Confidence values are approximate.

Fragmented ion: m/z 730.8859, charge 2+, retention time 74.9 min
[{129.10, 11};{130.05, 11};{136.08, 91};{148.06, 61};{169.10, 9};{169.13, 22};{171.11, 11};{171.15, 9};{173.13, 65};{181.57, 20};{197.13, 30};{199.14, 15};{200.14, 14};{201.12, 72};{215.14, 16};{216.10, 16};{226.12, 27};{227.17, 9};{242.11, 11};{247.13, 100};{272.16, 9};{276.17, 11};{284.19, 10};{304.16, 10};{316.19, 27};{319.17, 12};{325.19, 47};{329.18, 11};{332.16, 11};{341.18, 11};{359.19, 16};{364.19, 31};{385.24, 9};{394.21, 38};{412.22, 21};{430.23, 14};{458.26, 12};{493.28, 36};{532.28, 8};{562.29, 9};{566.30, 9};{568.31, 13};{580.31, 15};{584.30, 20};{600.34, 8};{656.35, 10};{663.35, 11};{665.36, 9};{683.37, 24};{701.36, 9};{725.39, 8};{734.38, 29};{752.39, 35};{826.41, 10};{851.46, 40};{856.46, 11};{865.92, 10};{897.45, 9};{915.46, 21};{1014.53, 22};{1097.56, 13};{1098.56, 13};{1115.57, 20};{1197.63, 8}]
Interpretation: SIYPAPQVSTAVVE, 99%
Chemical formula: C66H105N15O22; Error: +0.9 ppm; Backbone bonds with an ion: 7 of 13; Neutral mass: 1459.757 Da
Peaks accounted for: y1-H2O at 130.05 | Imm-Y at 136.08 | y1 at 148.06 | a2 at 173.13 | b2 at 201.12 | y2 at 247.13 | int TAV at 272.16 | int PQV at 325.19 | int YPA at 332.16 | int VSTA at 359.19 | b3 at 364.19 | int PAPQ at 394.21 | int PQVS at 412.22 | int PAPQV at 493.28 | b5 at 532.28 | int PAPQVS at 580.31 | int PQVSTA at 584.30 | b8 at 856.46 | y11 at 1097.56 | y11 isotope at 1098.56 | b11 at 1115.57 | b12-NH3 at 1197.63

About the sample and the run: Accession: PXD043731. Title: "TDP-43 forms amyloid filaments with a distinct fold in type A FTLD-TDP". Taxonomy: Homo sapiens. Enzyme: chymotrypsin. Fragment spectra were generated by HCD and measured on Orbitrap Eclipse.